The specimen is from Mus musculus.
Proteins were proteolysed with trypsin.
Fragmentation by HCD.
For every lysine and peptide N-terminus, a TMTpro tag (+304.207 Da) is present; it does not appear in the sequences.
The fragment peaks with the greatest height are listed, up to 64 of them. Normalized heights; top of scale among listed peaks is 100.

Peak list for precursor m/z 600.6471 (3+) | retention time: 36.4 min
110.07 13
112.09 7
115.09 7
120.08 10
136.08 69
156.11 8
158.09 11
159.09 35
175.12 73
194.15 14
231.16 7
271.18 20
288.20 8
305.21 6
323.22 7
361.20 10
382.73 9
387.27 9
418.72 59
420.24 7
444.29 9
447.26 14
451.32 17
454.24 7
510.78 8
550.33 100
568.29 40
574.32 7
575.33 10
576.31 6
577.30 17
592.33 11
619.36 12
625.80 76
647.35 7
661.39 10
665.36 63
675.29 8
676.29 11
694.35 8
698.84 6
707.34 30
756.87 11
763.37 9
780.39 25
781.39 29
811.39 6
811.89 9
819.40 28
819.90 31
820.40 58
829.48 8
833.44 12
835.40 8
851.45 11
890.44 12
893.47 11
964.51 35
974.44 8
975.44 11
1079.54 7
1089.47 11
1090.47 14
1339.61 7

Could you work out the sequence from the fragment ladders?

The neutral mass calculated from the precursor m/z 600.6471 and charge 3+ is 1798.919 Da.

Reading the y ions from the C-terminus, with water plus a proton (19.018) as the start:
y1 175.12: +156.10 = R
y2 288.20: +113.08 = L/I
y3 387.27: +99.07 = V
y4 550.33: +163.06 = Y
y5 665.36: +115.03 = possibly D
y6 780.39: +115.03 = D
y7 893.47: +113.08 = L/I
y8 964.51: +71.04 = A
y9 1079.54: +115.03 = D
y11 1339.61: +260.07 = a gap that fits E + M (order open)
Gap between the last y ion and the whole peptide (MH+): 460.32 = R with the terminal +304.21

That gives R[260.07 Da]DALD[115.03 Da]YVLR; these steps do not settle the rest. Any L could be I.

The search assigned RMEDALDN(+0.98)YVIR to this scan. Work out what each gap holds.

ME accounts for the 260.07 gap (calc. 260.083).
N(+0.98) accounts for the 115.03 gap (calc. 115.027).
Calculated mass 1798.921 Da; observed 1798.919 Da.

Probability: 0.99
Peaks accounted for:
- 112.09: imm R-NH3
- 136.08: imm Y
- 158.09: y1-NH3+
- 175.12: y1+
- 231.16: b1++
- 271.18: y2-NH3+
- 288.20: y2+
- 305.21: whole tag
- 361.20: b3++
- 387.27: y3+
- 418.72: b4++
- 454.24: b5++
- 510.78: b6++
- 550.33: y4+
- 568.29: b7++
- 575.33: b2-NH3+
- 625.80: b8++
- 665.36: y5+
- 707.34: b9++
- 756.87: b10++
- 780.39: y6+
- 819.40: b4-NH3+
- 890.44: b5-NH3+
- 893.47: y7+
- 964.51: y8+
- 1079.54: y9+
- 1339.61: y11+